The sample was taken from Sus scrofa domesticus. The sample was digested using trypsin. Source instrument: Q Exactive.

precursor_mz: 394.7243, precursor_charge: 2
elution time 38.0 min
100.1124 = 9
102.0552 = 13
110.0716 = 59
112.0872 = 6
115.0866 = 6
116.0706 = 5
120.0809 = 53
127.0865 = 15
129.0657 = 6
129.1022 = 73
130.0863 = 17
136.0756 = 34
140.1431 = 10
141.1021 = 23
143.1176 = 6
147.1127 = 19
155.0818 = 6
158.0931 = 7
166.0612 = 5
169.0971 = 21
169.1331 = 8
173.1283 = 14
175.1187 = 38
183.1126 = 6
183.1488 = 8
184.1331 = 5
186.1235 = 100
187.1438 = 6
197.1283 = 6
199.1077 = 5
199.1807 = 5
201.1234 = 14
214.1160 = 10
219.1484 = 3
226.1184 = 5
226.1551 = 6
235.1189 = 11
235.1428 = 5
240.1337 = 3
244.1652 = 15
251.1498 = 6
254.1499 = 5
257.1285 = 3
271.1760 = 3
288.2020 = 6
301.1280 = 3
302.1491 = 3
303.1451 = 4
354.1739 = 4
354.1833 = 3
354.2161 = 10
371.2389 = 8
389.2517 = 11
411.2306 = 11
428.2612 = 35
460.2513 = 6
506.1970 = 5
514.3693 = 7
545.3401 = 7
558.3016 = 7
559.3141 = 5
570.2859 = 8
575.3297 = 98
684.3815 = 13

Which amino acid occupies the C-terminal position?
That is arginine (R).

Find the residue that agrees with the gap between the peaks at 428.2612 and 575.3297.
The peaks are 147.0685 apart, matching phenylalanine (F) with residue mass 147.0684.

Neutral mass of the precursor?
The value is 787.434 Da, the product of (m/z − 1.00728) and 2.

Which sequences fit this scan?
NVFGPVR (high, 90%)

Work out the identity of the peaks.
175.12 y_1, 371.24 y_3, 428.26 y_4, 575.33 y_5, 214.12 b_2, 158.09 y_1-NH3, 354.22 y_3-NH3, 411.23 y_4-NH3, 558.30 y_5-NH3, 186.12 a_2, 127.09 internal-GP-CO, 155.08 internal-GP, 169.13 internal-PV-CO, 197.13 internal-PV, 254.15 internal-GPV, 302.15 internal-FGP, 112.09 immonium R-NH3, 120.08 immonium F